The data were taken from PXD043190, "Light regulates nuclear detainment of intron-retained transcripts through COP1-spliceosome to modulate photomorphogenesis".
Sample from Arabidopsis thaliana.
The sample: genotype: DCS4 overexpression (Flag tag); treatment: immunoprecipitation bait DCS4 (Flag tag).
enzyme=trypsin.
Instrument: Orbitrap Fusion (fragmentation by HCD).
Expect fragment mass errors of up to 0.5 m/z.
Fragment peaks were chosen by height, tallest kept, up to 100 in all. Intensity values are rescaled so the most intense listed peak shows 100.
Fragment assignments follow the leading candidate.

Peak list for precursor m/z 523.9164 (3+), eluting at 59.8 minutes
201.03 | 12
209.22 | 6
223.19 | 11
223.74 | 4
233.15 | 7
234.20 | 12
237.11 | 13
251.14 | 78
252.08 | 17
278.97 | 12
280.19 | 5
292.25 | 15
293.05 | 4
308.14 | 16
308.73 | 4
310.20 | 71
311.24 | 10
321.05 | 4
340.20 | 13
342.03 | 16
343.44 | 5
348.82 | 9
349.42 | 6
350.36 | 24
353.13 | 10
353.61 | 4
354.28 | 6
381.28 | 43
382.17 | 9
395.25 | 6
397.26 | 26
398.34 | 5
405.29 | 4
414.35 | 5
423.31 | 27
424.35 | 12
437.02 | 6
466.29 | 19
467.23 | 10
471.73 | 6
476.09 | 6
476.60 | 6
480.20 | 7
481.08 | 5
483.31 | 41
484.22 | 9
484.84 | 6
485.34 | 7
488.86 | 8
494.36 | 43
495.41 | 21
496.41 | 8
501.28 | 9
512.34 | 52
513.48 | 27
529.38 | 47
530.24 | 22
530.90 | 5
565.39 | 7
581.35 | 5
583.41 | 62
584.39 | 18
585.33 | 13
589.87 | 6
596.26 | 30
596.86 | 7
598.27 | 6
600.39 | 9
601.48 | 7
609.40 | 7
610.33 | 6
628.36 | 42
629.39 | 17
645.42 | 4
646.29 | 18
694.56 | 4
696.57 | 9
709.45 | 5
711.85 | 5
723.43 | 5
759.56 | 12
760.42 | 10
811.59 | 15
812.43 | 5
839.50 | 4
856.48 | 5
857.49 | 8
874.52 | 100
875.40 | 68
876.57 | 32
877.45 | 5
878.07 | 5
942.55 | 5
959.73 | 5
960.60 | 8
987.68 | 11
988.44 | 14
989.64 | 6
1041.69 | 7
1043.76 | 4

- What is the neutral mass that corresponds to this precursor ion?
  That works out to 1568.727 Da: (m/z − 1.00728) × 3.

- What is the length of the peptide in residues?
  Number of residues: 14.

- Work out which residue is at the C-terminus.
  A = alanine.

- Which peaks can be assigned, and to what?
  340.20 y3, 397.26 y4, 512.34 y5, 583.41 y6, 292.25 y6(2+), 696.57 y7, 348.82 y7(2+), 811.59 y8, 942.55 y9, 1041.69 y10, 589.87 y11(2+), 646.29 y12(2+), 529.38 b4, 628.36 b5, 759.56 b6, 874.52 b7, 987.68 b8, 565.39 y6-H2O, 856.48 b7-H2O, 251.14 a2, 600.39 a5, 398.34 y4 iso1, 530.24 b4 iso1, 584.39 y6 iso1, 629.39 b5 iso1, 812.43 y8 iso1, 875.40 b7 iso1

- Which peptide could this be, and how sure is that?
  DYIHVMDLADGHIA (confidence 0.99)

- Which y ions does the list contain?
  y3, y4, y5, y6, y7, y8, y9, y10, y11 and y12.

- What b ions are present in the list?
  b4, b5, b6, b7 and b8.

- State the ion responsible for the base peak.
  You are looking at b7 at m/z 874.52, which corresponds to the first 7 residues (DYIHVMD), charge 1+.